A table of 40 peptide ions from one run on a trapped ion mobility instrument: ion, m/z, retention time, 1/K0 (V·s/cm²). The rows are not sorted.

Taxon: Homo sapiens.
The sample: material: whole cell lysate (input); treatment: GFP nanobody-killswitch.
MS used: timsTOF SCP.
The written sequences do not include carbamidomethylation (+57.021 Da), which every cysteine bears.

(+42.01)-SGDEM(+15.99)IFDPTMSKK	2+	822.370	32.7	1.095
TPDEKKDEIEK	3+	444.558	10.9	0.720
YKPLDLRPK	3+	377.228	19.8	0.721
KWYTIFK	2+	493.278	33.7	0.829
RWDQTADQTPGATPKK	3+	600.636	14.1	0.880
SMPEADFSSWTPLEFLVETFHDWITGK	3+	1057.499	65.7	1.072
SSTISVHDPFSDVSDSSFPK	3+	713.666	40.5	0.894
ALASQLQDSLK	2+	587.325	30.4	0.955
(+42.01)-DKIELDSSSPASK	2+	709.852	27.3	0.981
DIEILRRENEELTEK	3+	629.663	30.8	0.867
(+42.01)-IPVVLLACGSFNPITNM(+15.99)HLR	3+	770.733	52.0	0.989
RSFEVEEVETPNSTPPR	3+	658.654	26.6	0.929
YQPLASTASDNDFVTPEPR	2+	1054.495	35.3	1.200
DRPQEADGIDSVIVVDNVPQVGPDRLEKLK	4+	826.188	42.7	1.028
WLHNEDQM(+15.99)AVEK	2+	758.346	16.5	1.028
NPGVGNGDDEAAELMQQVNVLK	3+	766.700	48.6	1.021
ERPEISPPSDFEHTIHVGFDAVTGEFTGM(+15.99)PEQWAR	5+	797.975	53.5	1.042
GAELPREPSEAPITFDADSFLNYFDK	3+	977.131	59.1	1.041
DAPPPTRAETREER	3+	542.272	11.1	0.840
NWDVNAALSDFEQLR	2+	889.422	54.6	1.113
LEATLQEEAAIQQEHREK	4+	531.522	23.2	0.816
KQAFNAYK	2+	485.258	12.6	0.833
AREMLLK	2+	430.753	19.6	0.832
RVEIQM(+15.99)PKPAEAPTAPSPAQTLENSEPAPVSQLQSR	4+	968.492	40.3	0.966
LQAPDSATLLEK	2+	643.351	31.8	0.968
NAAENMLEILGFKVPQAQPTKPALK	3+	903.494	53.8	1.061
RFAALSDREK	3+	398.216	13.9	0.743
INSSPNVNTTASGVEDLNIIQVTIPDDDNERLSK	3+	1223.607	48.0	1.161
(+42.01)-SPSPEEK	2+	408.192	30.0	0.752
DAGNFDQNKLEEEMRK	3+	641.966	26.3	0.899
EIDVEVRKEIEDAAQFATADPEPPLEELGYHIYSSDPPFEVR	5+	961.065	60.6	1.176
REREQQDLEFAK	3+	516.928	16.1	0.831
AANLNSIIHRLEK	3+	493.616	35.7	0.755
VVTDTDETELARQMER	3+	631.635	28.6	0.904
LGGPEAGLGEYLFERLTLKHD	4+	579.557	53.5	0.828
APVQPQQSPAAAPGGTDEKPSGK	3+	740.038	15.1	1.032
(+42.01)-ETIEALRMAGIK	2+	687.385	34.5	0.995
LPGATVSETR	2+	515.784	17.2	0.854
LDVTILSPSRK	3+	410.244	32.2	0.747
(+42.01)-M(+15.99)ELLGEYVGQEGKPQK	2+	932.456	39.6	1.238